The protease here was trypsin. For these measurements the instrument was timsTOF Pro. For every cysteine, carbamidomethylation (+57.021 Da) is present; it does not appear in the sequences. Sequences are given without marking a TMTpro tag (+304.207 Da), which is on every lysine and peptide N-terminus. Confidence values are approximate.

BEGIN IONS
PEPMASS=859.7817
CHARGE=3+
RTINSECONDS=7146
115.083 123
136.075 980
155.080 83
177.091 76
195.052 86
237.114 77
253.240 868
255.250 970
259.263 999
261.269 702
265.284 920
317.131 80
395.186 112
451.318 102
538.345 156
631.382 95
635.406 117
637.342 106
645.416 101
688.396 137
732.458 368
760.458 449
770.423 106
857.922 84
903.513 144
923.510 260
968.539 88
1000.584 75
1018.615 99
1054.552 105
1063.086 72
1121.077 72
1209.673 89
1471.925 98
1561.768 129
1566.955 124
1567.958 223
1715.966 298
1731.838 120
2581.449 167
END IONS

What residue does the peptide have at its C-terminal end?
K = lysine.

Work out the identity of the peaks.
136.075 is imm Y | 760.458 is b5 | 732.458 is y4 | 923.510 is b6 | 538.345 is y2 | 903.513 is y7 | 1731.838 is b14 | 635.406 is y3 | 637.342 is y11++ | 1054.552 is b7 | 451.318 is y1 | 645.416 is b4

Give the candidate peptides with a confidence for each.
LGGLDYMYSAQGNGGGPPSK (confidence 0.99)

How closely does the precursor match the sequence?
The calculated value is m/z 859.7803, and the resulting error is +1.6 ppm.

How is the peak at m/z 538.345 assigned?
The identity of the m/z 538.345 peak is y2: the last 2 residues (SK), charge 1+.

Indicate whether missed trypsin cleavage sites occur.
No.